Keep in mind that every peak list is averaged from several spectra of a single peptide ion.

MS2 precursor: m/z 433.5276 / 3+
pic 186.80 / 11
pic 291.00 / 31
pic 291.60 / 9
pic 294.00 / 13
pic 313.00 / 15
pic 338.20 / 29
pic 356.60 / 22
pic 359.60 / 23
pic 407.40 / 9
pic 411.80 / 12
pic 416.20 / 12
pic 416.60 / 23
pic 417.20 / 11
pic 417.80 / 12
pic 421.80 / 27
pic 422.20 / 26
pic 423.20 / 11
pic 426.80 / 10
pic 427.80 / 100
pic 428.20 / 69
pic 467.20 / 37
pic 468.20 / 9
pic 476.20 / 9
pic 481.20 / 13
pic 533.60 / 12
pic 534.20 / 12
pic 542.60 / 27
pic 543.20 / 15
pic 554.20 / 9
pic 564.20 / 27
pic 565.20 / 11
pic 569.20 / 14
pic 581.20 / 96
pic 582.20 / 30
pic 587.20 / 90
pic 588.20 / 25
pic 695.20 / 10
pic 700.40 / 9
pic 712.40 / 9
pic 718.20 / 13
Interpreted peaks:
* 427.80 = precursor-H2O+++
* 581.20 = y4
* 587.20 = b5
* 467.20 = y3
* 291.00 = y4++
* 582.20 = y4 isotope
* 338.20 = y2
* 564.20 = y4-NH3
* 542.60 = y8++
* 588.20 = b5 isotope
* 359.60 = b6++
* 416.60 = b7++
* 356.60 = y5++
* 569.20 = b5-H2O
* 294.00 = b5++
* 481.20 = b8++
* 718.20 = b6
* 565.20 = y4-NH3 isotope
* 695.20 = y5-NH3
* 468.20 = y3 isotope
* 712.40 = y5
Putative peptide: TLEDQMNEYR - 99%
Modifications: none
Formula: C53H83N15O21S
Calculated monoisotopic mass: 1297.5609 Da
Bonds covered: 5 of 9
Order not shown by the fragments: T1-L2, E3-Q5, Y9-R10

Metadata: Material from Danio rerio was analysed. Precursors were fragmented using CID. The fragment scans are low resolution (about ±0.5 m/z).